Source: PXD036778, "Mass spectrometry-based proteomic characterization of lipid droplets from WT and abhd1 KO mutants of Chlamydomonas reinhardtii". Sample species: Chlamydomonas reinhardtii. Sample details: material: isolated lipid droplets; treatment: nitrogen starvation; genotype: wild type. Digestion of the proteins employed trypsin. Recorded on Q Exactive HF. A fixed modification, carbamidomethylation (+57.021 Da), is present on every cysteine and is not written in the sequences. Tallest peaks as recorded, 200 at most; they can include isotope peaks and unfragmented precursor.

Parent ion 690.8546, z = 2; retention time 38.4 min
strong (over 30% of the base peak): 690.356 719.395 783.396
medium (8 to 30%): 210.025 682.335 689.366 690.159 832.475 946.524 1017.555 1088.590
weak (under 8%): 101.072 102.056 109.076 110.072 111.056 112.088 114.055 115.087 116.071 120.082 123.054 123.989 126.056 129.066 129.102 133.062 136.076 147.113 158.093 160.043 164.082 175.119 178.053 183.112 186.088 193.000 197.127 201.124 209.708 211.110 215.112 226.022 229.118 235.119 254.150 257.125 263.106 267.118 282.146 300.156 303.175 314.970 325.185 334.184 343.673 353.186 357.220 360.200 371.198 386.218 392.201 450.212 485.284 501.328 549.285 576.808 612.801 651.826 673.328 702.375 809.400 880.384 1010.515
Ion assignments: 175.119 (y(1) +R), 303.175 (y(2) +Q), 450.212 (y(3) +M[Oxidation]), 549.285 (y(4) +V), 783.396 (y(6) +PH), 392.201 (y(6)++), 1010.515 (y(8) +NL), 576.808 (y(10)++ +AA), 229.118 (b(2) +EV), 300.156 (b(3) +A), 371.198 (b(4) +A), 158.093 (y(1)-NH3), 386.218 (y(3)-CH4SO), 485.284 (y(4)-CH4SO), 719.395 (y(6)-CH4SO), 360.200 (y(6)-CH4SO++), 832.475 (y(7)-CH4SO), 946.524 (y(8)-CH4SO), 1017.555 (y(9)-CH4SO), 211.110 (b(2)-H2O), 282.146 (b(3)-H2O), 353.186 (b(4)-H2O), 102.056 (a(1)), 201.124 (a(2)), 682.335 (precursor-NH3++), 257.125 (internal-AAN), 325.185 (internal-NLP), 101.072 (immonium Q), 110.072 (immonium H), 112.088 (immonium R-NH3)
Hits:
1. EVAANLPHVM[Oxidation]QR [firm]
Mods: oxidation on M10; Chemical formula: C58H97N19O18S; Mass error: -2.4 ppm; Explained intensity: 68%; Backbone bonds with an ion: 8 of 11; Protein match: NADH:ubiquinone oxidoreductase 20,9 kD-like subunit (CHLRE_06g267200v5, Q6UP28); Taxon: Chlamydomonas reinhardtii; Neutral mass: 1379.695 Da